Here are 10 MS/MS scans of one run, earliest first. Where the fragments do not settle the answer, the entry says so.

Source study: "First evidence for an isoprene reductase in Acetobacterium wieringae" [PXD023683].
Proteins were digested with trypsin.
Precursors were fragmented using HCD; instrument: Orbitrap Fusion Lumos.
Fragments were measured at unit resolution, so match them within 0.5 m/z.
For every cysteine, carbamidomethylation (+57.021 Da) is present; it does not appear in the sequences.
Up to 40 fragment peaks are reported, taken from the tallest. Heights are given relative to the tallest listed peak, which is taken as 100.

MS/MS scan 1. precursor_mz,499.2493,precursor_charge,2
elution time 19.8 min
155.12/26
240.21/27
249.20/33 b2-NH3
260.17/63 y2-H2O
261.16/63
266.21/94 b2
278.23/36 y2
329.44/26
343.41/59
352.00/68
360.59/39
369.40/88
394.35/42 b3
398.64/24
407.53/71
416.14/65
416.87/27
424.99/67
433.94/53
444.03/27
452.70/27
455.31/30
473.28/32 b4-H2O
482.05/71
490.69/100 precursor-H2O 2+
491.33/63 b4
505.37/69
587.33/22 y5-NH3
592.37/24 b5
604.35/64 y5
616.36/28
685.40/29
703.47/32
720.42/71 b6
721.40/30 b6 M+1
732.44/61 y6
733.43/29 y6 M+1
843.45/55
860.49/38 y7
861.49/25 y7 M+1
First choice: HQKPTQQM
Match probability: 0.99

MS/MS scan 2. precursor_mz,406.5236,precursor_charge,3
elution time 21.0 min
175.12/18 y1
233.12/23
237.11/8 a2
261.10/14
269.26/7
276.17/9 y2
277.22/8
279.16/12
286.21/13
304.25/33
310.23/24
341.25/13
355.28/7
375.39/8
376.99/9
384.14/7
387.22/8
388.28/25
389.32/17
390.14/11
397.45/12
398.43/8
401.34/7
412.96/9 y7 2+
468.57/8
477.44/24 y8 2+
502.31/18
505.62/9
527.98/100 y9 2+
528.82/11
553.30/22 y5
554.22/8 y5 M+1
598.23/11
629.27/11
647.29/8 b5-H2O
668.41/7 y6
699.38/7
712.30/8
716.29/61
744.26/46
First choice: YTERN[Deamidated]GGYTR
Match probability: 0.95

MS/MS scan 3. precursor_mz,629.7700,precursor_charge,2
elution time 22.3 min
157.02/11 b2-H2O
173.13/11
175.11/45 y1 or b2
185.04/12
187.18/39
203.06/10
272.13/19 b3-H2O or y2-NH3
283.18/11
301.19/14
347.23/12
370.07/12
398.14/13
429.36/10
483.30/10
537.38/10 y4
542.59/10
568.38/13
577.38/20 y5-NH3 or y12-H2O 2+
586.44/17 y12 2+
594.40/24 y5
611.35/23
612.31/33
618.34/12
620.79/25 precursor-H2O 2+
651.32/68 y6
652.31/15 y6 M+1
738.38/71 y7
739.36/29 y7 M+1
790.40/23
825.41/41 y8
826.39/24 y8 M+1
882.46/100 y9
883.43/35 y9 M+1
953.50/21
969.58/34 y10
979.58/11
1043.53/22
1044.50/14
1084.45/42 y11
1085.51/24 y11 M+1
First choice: SSN[Deamidated]SGSSGGFTNR
Match probability: 0.98

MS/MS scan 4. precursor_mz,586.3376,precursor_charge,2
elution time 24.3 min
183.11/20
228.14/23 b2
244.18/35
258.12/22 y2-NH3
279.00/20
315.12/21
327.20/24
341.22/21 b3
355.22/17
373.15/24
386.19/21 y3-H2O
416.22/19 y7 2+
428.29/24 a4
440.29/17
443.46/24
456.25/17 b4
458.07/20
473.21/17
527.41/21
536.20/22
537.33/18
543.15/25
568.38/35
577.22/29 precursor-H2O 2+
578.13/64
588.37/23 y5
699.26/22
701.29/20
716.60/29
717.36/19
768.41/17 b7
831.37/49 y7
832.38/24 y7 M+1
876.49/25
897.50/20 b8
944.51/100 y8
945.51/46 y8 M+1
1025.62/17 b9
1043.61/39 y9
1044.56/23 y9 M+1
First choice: KVIDQAIEQK
Match probability: 0.99

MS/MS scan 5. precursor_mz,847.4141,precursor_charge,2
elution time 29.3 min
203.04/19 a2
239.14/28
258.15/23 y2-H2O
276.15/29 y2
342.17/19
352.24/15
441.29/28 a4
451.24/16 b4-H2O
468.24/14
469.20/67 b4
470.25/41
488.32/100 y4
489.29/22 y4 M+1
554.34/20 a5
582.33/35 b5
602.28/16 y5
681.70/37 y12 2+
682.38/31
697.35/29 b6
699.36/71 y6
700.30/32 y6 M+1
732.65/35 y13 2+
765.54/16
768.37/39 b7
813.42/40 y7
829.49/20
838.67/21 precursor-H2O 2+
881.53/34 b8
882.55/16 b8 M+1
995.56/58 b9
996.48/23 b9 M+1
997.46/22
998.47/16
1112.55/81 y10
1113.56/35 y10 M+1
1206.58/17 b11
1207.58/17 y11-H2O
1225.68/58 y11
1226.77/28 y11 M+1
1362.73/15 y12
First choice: MVTHIN[Deamidated]ALNPNPDEK
Match probability: 0.99

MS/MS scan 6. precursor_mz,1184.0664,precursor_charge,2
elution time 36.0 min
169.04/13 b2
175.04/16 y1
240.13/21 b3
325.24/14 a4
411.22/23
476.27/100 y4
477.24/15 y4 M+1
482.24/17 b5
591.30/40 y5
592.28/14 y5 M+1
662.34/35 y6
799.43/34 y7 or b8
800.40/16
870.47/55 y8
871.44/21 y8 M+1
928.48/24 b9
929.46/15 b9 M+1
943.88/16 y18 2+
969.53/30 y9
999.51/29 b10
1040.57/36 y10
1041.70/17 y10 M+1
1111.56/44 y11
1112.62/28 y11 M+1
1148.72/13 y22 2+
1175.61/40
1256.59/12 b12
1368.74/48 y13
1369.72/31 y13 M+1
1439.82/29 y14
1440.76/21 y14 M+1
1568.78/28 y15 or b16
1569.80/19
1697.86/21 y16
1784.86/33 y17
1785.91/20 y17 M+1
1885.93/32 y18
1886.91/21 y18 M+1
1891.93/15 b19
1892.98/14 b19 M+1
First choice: APAIETSEEAWAAAVAHAN[Deamidated]SVDR
Match probability: 0.98

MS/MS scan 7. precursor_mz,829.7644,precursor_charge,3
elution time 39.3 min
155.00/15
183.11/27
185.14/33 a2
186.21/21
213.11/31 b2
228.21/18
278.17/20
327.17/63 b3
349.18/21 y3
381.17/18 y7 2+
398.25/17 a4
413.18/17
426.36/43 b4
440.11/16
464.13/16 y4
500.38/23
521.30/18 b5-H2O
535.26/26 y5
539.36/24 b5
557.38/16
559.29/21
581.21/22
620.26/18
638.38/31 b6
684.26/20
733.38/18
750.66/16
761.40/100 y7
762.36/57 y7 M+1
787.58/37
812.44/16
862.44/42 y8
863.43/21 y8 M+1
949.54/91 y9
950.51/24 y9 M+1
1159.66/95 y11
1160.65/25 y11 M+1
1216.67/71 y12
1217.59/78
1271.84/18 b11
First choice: VLNVLVENYNIGPISTPEADMAK
Match probability: 0.99

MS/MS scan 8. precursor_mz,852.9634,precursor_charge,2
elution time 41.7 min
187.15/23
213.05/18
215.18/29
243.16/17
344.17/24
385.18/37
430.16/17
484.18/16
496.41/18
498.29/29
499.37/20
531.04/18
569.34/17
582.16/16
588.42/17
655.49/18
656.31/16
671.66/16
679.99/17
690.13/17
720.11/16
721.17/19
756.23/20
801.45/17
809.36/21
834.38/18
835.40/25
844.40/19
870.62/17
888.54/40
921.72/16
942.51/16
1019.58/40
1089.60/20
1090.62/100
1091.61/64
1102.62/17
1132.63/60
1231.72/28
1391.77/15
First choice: no reliable match

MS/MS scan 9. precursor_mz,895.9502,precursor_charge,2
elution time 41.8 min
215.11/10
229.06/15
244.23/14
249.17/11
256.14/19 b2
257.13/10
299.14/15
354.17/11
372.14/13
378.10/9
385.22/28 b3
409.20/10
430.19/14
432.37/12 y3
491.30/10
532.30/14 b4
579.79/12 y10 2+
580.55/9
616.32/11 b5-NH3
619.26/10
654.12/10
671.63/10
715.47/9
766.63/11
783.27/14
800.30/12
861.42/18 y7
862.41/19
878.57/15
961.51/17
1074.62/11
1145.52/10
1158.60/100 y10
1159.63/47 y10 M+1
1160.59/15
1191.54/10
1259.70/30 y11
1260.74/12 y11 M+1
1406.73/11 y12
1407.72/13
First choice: [Carbamyl]-IVEFTPSLSINDEQR
Match probability: 0.40
Alternative assignments: none of these [0.60]

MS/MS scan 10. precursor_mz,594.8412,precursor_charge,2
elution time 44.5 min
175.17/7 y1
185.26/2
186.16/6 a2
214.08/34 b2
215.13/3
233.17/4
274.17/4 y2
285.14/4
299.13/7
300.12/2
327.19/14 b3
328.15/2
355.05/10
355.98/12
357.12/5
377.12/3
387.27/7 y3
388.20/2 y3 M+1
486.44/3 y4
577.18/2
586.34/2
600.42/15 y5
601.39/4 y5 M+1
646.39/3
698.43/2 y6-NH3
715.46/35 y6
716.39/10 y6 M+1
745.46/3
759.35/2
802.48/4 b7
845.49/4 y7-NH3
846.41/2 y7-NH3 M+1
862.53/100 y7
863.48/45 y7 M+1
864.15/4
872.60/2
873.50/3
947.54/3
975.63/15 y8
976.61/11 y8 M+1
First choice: [Carbamyl]-GLIFDNVLVR
Match probability: 0.80
Alternative assignments: none of these [0.20]